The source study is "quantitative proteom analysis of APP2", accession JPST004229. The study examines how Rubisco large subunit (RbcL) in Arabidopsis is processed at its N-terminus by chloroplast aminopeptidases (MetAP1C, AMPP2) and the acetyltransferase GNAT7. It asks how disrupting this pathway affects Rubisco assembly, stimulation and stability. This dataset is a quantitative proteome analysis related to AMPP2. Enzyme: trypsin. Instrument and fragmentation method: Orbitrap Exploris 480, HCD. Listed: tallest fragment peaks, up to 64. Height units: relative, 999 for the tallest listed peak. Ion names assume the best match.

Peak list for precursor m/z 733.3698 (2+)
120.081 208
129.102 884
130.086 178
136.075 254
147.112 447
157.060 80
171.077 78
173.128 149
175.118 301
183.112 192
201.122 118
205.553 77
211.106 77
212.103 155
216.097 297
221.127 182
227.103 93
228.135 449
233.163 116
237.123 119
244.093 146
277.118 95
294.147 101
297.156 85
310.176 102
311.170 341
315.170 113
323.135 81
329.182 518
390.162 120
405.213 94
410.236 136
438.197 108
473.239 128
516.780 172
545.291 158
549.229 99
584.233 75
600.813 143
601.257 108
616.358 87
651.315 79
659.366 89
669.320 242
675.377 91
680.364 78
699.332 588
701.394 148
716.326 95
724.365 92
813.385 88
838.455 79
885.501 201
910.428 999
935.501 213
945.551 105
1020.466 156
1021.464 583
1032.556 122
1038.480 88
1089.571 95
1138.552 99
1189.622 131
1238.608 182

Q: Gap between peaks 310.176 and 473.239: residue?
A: Gap of 163.063 observed, consistent with residue mass 163.063 for tyrosine (Y).

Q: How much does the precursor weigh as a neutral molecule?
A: The value is 1464.725 Da, the product of (m/z − 1.00728) and 2.

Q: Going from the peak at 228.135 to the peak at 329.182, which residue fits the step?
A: The gap equals 101.047 and corresponds to threonine (T), which has a residue mass of 101.048.

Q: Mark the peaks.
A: 129.10 is y1-H2O, 130.09 is y1-NH3, 136.08 is Y immonium, 147.11 is y1, 173.13 is internal TV-CO, 183.11 is internal TV-H2O, 201.12 is internal TV, 211.11 is b2-NH3, 212.10 is internal PN, 216.10 is internal NT, 227.10 is internal PE, 228.14 is b2, 310.18 is y2, 311.17 is b3-H2O, 329.18 is b3, 410.24 is b4-H2O, 438.20 is internal PNPE, 473.24 is y3, 601.26 is internal PNPEY, 699.33 is y5, 724.37 is parent-H2O²⁺, 813.39 is y6, 910.43 is y7, 1020.47 is y8-H2O, 1021.46 is y8-NH3, 1038.48 is y8, 1138.55 is b10-H2O, 1238.61 is y10

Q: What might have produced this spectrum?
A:
  INTVQPNPEYYK (prob. 99%)

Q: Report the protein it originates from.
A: N-acyl-aliphatic-L-amino acid amidohydrolase (F20D10.340, Q9SZM2), residues 34 to 45; it is shared, with other genes numbering 4.

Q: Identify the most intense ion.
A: You are looking at y7 at m/z 910.428, which corresponds to the last 7 residues (PNPEYYK), charge 1+.